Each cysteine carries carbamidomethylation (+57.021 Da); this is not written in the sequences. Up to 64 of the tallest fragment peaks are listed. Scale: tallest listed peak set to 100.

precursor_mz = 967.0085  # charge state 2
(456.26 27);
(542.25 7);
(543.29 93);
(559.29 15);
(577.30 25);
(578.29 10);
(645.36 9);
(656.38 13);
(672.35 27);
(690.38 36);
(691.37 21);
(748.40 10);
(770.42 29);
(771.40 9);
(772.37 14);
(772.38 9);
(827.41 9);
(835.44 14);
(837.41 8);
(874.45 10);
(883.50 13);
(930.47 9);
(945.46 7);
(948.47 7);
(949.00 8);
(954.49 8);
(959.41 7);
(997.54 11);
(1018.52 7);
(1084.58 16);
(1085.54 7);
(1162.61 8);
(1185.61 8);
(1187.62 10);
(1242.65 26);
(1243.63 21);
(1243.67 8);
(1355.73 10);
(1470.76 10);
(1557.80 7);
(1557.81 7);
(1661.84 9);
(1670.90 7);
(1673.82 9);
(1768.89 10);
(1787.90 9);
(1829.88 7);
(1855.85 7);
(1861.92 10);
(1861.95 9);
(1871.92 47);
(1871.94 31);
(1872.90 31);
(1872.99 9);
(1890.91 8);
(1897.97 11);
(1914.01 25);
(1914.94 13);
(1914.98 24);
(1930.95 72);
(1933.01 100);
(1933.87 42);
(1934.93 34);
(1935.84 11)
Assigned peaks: y5 543.29 | b6 690.38 | y7 770.42 | y4 456.26 | y12 1242.65 | b5 577.30 | y10 1084.58 | b5-H2O 559.29 | y16 2+ 835.44 | y6 656.38 | y8 883.50 | y9 997.54 | y13 1355.73 | b11 1162.61 | y11 1185.61
Peptide candidates:
1. VYISNIGTSNINISPSPR selected as M+1 40%
2. VYISN(deam)IGTSNINISPSPR 40%
The extra dalton could be deamidation or an isotope peak.
Taxon: Chryseobacterium nematophagum
Neutral mass: 1932.002 Da (M+1 peak)

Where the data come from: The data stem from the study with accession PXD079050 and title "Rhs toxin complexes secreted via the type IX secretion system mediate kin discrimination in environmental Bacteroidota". The sample material stems from Chryseobacterium nematophagum. Sample details: material: culture supernatant (secreted proteins); genotype: wild type; time: overnight culture; extract: TCA precipitation. Enzyme used for proteolysis: trypsin. The experiment used timsTOF HT as its mass spectrometer.